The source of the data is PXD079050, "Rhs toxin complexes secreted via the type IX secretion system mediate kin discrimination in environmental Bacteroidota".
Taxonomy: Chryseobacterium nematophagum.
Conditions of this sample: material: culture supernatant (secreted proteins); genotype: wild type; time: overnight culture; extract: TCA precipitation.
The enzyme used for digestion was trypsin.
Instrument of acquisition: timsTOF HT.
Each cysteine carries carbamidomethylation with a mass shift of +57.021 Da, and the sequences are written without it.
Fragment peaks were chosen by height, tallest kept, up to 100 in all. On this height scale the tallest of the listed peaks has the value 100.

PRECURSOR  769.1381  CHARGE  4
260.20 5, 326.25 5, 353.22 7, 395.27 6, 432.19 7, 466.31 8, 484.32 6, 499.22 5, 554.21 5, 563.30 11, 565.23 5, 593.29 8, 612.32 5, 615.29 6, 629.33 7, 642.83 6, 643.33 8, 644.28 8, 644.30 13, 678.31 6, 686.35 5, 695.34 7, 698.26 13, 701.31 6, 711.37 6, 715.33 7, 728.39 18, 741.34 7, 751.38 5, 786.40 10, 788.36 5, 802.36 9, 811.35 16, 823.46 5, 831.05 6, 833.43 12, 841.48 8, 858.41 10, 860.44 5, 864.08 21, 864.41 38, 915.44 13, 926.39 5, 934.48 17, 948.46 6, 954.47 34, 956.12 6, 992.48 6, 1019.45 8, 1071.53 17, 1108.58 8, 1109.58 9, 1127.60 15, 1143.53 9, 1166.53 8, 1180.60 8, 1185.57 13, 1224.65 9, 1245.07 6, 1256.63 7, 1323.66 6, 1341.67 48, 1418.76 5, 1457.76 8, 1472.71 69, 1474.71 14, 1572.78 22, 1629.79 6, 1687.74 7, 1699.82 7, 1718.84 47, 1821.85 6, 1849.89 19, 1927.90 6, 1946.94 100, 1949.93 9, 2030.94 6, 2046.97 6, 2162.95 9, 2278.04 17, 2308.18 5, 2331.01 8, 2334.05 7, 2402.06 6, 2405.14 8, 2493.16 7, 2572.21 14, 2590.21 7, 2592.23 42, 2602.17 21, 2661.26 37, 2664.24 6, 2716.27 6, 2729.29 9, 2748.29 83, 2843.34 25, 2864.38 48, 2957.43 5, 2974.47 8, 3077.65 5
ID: VILSAPSKDDTPMFVMGVNHTELTDDIK [near certain]
Mods: none
Molecular formula: C134H217N33O45S2
Theoretical neutral mass: 3072.5148 Da
Mass error: +2.8 ppm
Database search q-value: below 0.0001
Protein: Glyceraldehyde-3-phosphate dehydrogenase (gap, A0A3M7L5I1)
Precursor neutral mass: 3072.523 Da
Stretches of unproven order: S7-K8, D9-T11, E22-D26, I27-K28
What each peak is:
* 1946.94 = y17
* 2748.29 = y25
* 1472.71 = y13
* 1341.67 = y12
* 1718.84 = y15
* 864.41 = y23+++ isotope
* 2661.26 = y24
* 954.47 = y26+++
* 2843.34 = y26-H2O
* 864.08 = y23+++
* 1849.89 = y16
* 1071.53 = y9
* 934.48 = y8
* 2278.04 = y20
* 1127.60 = b11
* 2572.21 = y23-H2O
* 1185.57 = y10
* 833.43 = y7
* 786.40 = y14++
* 1109.58 = b11-H2O
* 1224.65 = b12
* 2974.47 = y27
* 593.29 = y10++
* 466.31 = b5-H2O
* 643.33 = y11++ isotope
* 2590.21 = y23
* 2493.16 = y22
* 484.32 = b5
* 642.83 = y11++
* 395.27 = b4-H2O
* 1323.66 = y12-H2O
* 260.20 = y2
* 326.25 = b3
* 2957.43 = y27-NH3